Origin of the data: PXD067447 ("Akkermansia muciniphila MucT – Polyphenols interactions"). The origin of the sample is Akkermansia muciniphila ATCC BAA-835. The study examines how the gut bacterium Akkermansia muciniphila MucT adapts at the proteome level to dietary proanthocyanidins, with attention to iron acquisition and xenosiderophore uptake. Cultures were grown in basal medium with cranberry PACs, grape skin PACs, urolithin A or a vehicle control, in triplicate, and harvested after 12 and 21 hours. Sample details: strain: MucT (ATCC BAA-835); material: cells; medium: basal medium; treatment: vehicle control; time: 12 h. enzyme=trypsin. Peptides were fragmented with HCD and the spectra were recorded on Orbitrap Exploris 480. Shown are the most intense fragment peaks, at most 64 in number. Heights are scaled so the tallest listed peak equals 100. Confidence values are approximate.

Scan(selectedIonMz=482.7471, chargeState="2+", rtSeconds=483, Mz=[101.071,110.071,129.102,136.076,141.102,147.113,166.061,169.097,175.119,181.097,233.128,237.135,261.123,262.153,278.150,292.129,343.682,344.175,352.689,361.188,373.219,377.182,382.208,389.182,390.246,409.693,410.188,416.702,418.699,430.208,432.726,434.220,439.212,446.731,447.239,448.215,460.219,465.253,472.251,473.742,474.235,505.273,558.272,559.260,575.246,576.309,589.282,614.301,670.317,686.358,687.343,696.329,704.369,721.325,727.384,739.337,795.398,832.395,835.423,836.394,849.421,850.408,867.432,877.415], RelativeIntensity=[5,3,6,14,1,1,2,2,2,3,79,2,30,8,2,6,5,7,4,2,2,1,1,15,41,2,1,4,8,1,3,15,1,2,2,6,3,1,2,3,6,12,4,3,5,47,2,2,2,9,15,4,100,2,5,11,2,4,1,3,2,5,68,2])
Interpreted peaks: y1 = 147.113, y3 = 390.246, y4 = 505.273, y5 = 576.309, y6 = 704.369, y6^2 = 352.689, y7 = 867.432, y7^2 = 434.220, b2 = 261.123, b3 = 389.182, b4 = 460.219, b5 = 575.246, b7^2 = 409.693, y1-18 = 129.102, y3-17 = 373.219, y6-18 = 686.358, y6-17 = 687.343, y6-18^2 = 343.682, y6-17^2 = 344.175, y7-18 = 849.421, y7-17 = 850.408, a2 = 233.128, a3 = 361.188, precursor-18^2 = 473.742, precursor-17^2 = 474.235, int(YQ) = 292.129, int(ADSR) = 430.208, immonium Q = 101.071, immonium Y = 136.076
Ranking:
  PYQADSRK (near certain, 99%)
Mods: none | Calculated mass: 963.4774 Da | Precursor error: +2.3 ppm | Intensity explained: 83% | From protein: Peptidase M16 domain protein (Amuc_0576, B2UPD6) | Residues: 467-474 | Organism: Akkermansia muciniphila | Precursor neutral mass: 963.480 Da | Termini: one end was not made by the enzyme